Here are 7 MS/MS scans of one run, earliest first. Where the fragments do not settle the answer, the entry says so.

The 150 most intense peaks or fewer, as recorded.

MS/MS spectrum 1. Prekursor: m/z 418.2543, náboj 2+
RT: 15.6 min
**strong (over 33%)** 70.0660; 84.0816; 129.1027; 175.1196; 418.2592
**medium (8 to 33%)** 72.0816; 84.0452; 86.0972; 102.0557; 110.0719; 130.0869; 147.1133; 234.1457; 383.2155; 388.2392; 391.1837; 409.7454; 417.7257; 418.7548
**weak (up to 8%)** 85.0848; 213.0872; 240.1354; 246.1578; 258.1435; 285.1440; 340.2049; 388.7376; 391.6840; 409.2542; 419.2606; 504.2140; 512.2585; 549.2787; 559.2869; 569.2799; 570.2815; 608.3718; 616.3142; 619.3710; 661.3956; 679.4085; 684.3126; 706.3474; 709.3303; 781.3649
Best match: no peptide assigned

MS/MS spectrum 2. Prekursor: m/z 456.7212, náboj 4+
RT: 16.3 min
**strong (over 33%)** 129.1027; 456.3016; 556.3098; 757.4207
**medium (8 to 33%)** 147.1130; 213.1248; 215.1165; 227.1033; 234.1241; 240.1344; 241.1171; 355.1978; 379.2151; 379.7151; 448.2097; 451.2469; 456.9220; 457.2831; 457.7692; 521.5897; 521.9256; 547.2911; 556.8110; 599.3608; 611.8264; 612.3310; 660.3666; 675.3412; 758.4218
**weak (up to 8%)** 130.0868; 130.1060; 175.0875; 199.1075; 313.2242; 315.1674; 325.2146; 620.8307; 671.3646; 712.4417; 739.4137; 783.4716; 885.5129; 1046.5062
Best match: no reliable match
Part of the spectrum fits: KEPEKPIDREK, 3+, precursor 456.92. Ions: y1 147.1130, b3 355.1978, b5 612.3310, y5 660.3666, y6 757.4207, y7 885.5129

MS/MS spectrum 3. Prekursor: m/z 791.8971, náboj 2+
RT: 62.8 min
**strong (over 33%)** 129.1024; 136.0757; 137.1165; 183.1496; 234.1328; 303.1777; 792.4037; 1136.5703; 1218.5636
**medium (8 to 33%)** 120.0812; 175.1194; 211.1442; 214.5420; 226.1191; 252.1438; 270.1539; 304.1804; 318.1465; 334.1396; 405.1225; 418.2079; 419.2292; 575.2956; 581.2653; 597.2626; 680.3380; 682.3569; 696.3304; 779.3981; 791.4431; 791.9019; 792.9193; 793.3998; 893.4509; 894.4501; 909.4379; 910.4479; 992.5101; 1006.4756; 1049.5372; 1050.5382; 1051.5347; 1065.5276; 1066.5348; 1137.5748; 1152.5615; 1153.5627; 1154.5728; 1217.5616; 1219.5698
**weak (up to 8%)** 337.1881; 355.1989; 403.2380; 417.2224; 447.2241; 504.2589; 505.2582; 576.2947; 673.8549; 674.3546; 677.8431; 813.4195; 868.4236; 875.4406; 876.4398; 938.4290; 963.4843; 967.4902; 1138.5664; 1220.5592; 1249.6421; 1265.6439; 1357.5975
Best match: unknown

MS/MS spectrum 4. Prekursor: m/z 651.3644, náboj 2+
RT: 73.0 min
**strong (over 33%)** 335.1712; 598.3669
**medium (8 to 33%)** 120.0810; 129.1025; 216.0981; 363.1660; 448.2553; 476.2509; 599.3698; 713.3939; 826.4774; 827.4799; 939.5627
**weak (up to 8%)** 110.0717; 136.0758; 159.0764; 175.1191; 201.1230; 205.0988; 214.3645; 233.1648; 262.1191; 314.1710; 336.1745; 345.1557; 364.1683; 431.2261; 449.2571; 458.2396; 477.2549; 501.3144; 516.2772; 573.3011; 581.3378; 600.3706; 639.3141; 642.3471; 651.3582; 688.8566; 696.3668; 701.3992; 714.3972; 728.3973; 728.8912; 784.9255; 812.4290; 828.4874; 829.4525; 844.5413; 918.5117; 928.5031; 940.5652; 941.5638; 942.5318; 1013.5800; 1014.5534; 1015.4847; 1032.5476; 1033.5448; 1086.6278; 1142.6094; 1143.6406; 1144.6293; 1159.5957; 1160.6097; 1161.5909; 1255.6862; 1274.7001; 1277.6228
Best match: none found

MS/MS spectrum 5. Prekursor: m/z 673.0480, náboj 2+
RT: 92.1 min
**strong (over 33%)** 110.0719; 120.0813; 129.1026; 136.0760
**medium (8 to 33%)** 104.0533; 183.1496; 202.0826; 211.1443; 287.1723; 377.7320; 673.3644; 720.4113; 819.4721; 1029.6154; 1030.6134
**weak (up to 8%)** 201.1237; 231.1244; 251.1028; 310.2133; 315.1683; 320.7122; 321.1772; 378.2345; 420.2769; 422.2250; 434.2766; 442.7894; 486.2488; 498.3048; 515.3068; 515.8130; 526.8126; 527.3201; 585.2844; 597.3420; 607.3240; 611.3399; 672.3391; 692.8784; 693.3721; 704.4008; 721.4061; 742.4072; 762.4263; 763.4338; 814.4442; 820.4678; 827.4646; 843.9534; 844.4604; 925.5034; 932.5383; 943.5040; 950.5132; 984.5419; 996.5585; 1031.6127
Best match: unassigned
Part of the spectrum fits: SGGLPLVLSMLTR, 2+, precursor 672.39. Ions: b3 202.0826, b4 315.1683, y5 607.3240, y6 720.4113, y7 819.4721, y9 1029.6154

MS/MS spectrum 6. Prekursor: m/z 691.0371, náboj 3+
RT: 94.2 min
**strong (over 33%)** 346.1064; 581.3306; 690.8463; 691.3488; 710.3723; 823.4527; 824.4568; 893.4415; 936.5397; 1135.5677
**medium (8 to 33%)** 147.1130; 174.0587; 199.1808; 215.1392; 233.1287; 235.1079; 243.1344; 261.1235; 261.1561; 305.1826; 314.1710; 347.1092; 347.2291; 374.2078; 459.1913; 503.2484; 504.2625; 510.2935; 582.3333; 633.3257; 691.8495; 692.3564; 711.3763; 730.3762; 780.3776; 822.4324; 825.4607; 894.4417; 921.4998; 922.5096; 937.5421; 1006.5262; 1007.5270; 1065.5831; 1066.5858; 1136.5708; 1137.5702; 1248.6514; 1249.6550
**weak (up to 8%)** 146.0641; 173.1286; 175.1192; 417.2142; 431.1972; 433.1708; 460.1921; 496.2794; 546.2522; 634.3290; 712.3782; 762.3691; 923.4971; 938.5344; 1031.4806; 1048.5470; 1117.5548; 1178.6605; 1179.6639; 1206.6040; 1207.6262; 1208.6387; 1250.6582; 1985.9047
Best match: unidentified

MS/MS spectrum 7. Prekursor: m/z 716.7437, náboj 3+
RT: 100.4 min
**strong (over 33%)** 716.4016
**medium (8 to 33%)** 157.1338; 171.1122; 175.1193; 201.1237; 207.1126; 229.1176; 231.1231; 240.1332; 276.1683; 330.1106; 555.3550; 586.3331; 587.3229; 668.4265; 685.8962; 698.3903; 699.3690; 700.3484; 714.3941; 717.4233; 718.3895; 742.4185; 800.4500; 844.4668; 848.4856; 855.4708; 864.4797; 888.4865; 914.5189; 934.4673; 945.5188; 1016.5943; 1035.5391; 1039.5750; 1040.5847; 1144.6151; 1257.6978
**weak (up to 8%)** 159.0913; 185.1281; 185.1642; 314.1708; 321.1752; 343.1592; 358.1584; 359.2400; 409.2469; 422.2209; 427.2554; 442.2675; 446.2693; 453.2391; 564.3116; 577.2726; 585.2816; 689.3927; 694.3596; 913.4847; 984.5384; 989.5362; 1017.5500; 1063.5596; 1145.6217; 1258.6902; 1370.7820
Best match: no confident match

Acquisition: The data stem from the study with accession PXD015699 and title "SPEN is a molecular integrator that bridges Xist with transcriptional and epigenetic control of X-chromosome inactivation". The sample under study is from Mus musculus. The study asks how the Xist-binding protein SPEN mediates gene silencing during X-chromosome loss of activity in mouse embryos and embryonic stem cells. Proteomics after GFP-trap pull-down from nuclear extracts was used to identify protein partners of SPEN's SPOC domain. Recorded for this sample: material: nuclear extract; extract: GFP-trap immunoprecipitate. The protease here was trypsin. Acquired on Q Exactive HF-X with HCD.